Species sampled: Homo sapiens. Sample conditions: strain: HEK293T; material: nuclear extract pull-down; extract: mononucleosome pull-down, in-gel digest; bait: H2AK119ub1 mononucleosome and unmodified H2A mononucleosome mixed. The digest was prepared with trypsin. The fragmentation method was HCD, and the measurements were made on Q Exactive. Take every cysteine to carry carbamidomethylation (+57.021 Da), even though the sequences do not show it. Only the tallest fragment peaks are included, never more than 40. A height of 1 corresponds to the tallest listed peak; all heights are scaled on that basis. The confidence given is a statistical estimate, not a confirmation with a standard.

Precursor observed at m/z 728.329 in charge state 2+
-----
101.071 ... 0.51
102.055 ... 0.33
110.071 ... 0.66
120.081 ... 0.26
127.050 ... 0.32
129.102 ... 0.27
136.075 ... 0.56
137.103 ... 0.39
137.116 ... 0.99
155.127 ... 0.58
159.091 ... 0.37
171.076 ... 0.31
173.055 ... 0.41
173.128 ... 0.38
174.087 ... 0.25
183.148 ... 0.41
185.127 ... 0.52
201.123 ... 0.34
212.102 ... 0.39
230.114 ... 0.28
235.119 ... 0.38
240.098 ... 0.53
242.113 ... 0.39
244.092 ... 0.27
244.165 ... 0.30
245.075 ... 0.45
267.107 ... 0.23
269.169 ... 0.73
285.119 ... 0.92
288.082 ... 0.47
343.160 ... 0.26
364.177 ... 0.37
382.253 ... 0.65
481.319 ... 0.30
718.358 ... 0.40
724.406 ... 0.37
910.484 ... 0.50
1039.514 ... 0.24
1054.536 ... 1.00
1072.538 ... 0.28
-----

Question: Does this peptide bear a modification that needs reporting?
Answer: Yes, it is modified: a heavy SILAC label on K12.

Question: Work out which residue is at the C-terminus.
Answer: Lysine, symbol K.

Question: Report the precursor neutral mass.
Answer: The calculation (m/z − 1.00728) × 2 returns 1454.643 Da.

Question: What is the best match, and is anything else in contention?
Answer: GDDEEWNEVLNK[+8.0142]
How sure: very strong

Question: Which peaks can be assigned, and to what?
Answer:
m/z 137.116: y1-H2O
m/z 269.169: y2
m/z 382.253: y3
m/z 155.127: y1
m/z 910.484: y7
m/z 288.082: b3
m/z 173.055: b2
m/z 724.406: y6
m/z 159.091: imm W
m/z 102.055: imm E
m/z 481.319: y4
m/z 343.160: NEV internal

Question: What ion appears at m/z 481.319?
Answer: At m/z 481.319: y4, corresponding to the last 4 residues (VLNK), charge 1+.